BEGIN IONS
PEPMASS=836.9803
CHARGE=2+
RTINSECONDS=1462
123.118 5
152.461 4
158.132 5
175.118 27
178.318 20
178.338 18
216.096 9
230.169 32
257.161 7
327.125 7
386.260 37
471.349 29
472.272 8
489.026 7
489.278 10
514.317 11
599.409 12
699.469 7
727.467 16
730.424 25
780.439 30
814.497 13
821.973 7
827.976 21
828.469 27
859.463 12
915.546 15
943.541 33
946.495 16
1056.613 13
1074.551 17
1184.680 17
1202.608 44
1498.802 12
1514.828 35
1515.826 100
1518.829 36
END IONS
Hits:
1. LK[TMT6plex]QQSELQSQVR [0.99]
Modified residues: a TMT 6/10/11-plex tag on K2
Error: -0.6 ppm
Bond coverage: 9 of 11
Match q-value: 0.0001
Organism: Homo sapiens
Fragment assignments: 1202.608 y10 | 943.541 b6 | 230.169 cleaved tag | 780.439 y11^2 | 471.349 b2 | 175.118 y1 | 828.469 prec-NH3^2 | 730.424 y6 | 827.976 prec-H2O^2 | 1184.680 b8 | 1074.551 y9 | 727.467 b4 | 946.495 y8 | 915.546 a6 | 1056.613 b7 | 814.497 b5 | 859.463 y7 | 599.409 b3 | 489.278 y4 | 216.096 internal QS | 472.272 b6^2 | 257.161 y2-NH3 | 699.469 a4

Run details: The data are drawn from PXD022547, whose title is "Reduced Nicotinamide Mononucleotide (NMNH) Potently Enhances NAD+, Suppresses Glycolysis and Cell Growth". The sample originates from Homo sapiens. Experimental condition: material: cultured cells. Proteins were digested with trypsin. Run on Orbitrap Fusion Lumos, fragmented with HCD.